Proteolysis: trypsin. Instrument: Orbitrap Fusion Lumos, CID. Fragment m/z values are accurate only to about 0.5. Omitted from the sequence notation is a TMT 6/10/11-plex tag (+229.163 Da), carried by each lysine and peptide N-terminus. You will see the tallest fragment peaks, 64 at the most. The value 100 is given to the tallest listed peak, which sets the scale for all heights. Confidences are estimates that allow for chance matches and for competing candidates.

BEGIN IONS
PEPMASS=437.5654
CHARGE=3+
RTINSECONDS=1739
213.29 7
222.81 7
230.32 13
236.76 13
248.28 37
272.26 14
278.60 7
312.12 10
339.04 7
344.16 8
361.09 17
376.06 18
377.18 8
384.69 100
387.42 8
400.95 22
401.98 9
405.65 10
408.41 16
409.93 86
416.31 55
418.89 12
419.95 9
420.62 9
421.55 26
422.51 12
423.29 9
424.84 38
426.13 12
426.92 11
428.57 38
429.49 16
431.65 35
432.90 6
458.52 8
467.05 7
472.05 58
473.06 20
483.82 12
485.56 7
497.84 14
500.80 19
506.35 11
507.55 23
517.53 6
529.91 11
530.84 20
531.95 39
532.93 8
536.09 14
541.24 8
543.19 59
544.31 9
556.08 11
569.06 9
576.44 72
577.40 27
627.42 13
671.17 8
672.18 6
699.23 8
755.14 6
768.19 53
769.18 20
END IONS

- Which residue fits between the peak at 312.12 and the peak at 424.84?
  Difference 112.72, in line with leucine or isoleucine (L/I) (residue mass 113.08).

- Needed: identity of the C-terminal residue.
  Arginine, symbol R.

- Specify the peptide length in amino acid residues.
  Its length is 9 residues.

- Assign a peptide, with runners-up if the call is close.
  NQAPDMLHR (near certain)

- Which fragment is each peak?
  278.60	y4^2
312.12	y2
344.16	b1
384.69	y6^2
424.84	y3
431.65	precursor-H2O^3
472.05	b2
473.06	b2+i
543.19	b3
544.31	b3+i
556.08	y4
671.17	y5
755.14	b5
768.19	y6
769.18	y6+i

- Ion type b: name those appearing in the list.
  b1, b2, b3 and b5.

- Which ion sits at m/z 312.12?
  The ion y2 accounts for m/z 312.12: the last 2 residues (HR), charge 1+.